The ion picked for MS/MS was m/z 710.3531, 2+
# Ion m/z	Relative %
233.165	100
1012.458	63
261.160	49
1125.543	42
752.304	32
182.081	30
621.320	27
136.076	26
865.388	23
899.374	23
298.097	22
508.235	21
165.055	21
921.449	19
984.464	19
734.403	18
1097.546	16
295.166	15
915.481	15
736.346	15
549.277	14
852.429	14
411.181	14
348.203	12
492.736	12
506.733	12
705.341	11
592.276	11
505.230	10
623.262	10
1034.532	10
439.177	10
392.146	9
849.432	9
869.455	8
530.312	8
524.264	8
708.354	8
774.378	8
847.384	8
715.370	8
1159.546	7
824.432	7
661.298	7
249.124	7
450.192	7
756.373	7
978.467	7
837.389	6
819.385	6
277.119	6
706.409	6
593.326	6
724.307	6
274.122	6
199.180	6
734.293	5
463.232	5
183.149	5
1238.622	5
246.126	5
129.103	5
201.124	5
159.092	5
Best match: IFEDPIHC[+57.0215]IIY, 0.99
Mods: carbamidomethylation on C8; Chemical formula: C67H98N14O18S; Calculated mass: 1418.6904 Da; Share of listed intensity explained: 64%; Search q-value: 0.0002; From protein: Translocon Sec61/SecY plug domain-containing protein (sec-61.a, O18239); Taxon: Caenorhabditis elegans; Observed mass: 1418.692 Da; Specificity: one end was not made by the enzyme; Order not shown by the fragments: I1-F2, E3-D4, P5-I6
Ion assignments: [(136.076, "imm Y"), (182.081, "y1"), (233.165, "a2"), (246.126, "int(C[+57.0215]I-CO)"), (249.124, "int(FE-CO)"), (261.160, "b2"), (274.122, "int(C[+57.0215]I)"), (277.119, "int(FE)"), (295.166, "y2"), (298.097, "int(HC[+57.0215])"), (348.203, "int(PIH)"), (392.146, "int(FED)"), (411.181, "int(IHC[+57.0215])"), (463.232, "int(DPIH)"), (505.230, "b4"), (506.733, "b8++"), (508.235, "int(PIHC[+57.0215])"), (524.264, "int(IHC[+57.0215]I)"), (621.320, "int(PIHC[+57.0215]I)"), (705.341, "y5"), (715.370, "b6"), (734.403, "int(PIHC[+57.0215]II)"), (824.432, "a7"), (852.429, "b7"), (915.481, "y7"), (984.464, "a8"), (1012.458, "b8"), (1097.546, "a9"), (1125.543, "b9"), (1159.546, "y9"), (1238.622, "b10")]

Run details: The analysed material came from Caenorhabditis elegans. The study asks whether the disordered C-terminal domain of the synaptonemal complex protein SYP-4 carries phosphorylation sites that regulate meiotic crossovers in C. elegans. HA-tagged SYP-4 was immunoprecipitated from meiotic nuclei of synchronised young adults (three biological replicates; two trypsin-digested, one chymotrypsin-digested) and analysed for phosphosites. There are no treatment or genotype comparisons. Recorded for this sample: strain: syp-4::ha(ie29); gfp::cosa-1(meIs8); genotype: HA-tagged SYP-4, GFP-tagged COSA-1; material: meiotic nuclei from germline; time: young adult (48 hours after L1); medium: peptone-enriched nematode growth medium with E. coli OP50; treatment: bait: anti-HA antibody (SYP-4::HA); extract: anti-HA immunoprecipitation, in-gel digestion. Protein digestion was performed with chymotrypsin.